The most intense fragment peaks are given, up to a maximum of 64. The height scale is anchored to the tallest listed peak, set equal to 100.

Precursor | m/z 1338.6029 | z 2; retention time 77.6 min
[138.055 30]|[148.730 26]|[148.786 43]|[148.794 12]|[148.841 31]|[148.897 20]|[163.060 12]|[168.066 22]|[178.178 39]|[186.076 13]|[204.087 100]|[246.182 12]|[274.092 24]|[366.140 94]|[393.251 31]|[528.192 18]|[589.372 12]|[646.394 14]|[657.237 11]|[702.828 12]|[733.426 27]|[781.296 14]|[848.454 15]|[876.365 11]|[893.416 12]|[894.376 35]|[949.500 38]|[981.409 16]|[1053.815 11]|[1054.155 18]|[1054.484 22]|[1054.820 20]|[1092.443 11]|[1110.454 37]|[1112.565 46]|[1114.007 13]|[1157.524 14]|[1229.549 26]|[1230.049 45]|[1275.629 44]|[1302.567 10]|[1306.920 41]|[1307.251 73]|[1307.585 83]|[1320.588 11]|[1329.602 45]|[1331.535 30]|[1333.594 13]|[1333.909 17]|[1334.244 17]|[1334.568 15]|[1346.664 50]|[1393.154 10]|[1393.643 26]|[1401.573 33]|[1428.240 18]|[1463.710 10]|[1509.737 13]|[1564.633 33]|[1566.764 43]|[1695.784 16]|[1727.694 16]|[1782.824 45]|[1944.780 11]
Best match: AFGSSGGGC(cam)ISEGYAYYTDSGPVFVK, 0.99
Mods: carbamidomethylation on C9; Theoretical neutral mass: 2675.1850 Da; Mass error: +2.3 ppm; Share of listed intensity explained: 44%; Cleavages seen: 18 of 25; From protein: Fructosamine-3-kinase (Fn3k, Q9ER35); Protein positions: 16-41; Species: Mus musculus; Precursor neutral mass: 2675.191 Da; Residues the ladder does not order: A1-F2, G3-S4, G6-C9, P22-V23, V25-K26
Interpreted peaks:
1346.664 → y12
1112.565 → y10
1782.824 → y16
1230.049 → y24++ M+1
1329.602 → prec-H2O++
1275.629 → y11
1566.764 → y14
949.500 → y9
1110.454 → b12
894.376 → b10
1564.633 → b16
1401.573 → b15
393.251 → y3
733.426 → y7
1229.549 → y24++
981.409 → b11
1727.694 → b17
1695.784 → y15
848.454 → y8
1157.524 → y22++
646.394 → y6
781.296 → b9
1114.007 → y21++
1509.737 → y13
246.182 → y2
589.372 → y5
876.365 → b10-H2O
1092.443 → b12-H2O

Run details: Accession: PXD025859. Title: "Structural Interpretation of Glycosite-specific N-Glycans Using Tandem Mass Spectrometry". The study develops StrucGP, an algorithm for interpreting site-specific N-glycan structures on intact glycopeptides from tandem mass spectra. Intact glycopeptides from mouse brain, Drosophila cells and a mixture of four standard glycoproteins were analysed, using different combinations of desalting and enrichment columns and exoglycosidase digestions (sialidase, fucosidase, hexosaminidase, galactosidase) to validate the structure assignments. Experimental condition: organism: Mus musculus; material: brain; treatment: hexosaminidase. Proteins were digested with trypsin. Fragmentation: HCD; instrument: Orbitrap Fusion Lumos.